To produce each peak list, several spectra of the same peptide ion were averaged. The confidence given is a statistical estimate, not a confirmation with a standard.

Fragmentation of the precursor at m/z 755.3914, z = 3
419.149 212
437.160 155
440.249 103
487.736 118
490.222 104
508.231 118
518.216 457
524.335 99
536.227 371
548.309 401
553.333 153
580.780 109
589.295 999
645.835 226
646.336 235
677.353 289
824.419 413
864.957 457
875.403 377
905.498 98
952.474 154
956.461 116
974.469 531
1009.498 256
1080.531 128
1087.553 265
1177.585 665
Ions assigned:
- 548.309: y4
- 677.353: y5
- 824.419: y6
- 952.474: y7
- 1009.498: y8
- 1080.531: y9
- 1177.585: y10
- 589.295: y10^2+
- 645.835: y11^2+
- 864.957: y15^2+
- 437.160: b4
- 536.227: b5
- 875.403: b8
- 974.469: b9
- 1087.553: b10
- 580.780: y10-NH3^2+
- 419.149: b4-H2O
- 518.216: b5-H2O
- 956.461: b9-H2O
- 508.231: a5
- 646.336: y11^2+ isotope
Putative IDs:
#1 N(+0.98)GYTVPLEVLPAGQFEPLYR 0.99
Elemental formula: C106H158N24O31; Matched intensity: 91%

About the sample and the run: The sample under study is from Zea mays. Fragmentation technique: CID.